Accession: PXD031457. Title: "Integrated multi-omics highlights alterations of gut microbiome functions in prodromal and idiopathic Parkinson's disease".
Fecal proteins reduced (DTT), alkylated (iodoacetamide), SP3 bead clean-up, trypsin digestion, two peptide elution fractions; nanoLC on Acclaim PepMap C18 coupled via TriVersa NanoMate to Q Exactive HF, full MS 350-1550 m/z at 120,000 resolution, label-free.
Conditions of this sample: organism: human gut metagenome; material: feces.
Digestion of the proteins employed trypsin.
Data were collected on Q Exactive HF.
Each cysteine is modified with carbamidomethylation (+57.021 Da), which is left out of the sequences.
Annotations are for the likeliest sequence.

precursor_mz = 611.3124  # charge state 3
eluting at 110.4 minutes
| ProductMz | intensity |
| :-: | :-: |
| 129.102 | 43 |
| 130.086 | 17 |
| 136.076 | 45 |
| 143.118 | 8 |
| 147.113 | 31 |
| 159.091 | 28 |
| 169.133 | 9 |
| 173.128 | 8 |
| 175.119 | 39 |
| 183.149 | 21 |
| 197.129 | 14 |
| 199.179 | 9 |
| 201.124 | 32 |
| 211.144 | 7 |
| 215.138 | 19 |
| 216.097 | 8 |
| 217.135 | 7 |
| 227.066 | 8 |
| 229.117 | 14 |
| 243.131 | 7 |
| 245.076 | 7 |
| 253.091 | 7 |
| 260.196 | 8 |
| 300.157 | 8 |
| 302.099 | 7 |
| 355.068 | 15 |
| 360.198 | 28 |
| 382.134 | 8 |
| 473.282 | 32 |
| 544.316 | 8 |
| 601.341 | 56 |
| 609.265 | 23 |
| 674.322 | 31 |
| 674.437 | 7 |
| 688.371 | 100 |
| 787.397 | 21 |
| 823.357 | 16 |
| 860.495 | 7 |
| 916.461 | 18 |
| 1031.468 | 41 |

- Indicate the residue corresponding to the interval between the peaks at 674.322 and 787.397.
  Difference 113.075, in line with leucine or isoleucine (L/I) (residue mass 113.084).

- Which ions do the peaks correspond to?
  y1	175.119
y3	360.198
y4	473.282
y5	544.316
y6	601.341
y7	688.371
b6	674.322
b7	787.397
b9	1031.468
precursor++	916.461
IS-CO internal	173.128
IS internal	201.124
IE-CO internal	215.138
SGA internal	216.097
ED-H2O internal	227.066
VE internal	229.117
IE internal	243.131
ED internal	245.076
AVE internal	300.157

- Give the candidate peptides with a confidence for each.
    KAVEDMIEDISGALANR | almost certain, 99%

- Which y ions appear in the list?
  y1, y3, y4, y5, y6 and y7.

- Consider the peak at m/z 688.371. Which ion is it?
  What appears at m/z 688.371 is y7, namely the last 7 residues (SGALANR), charge 1+.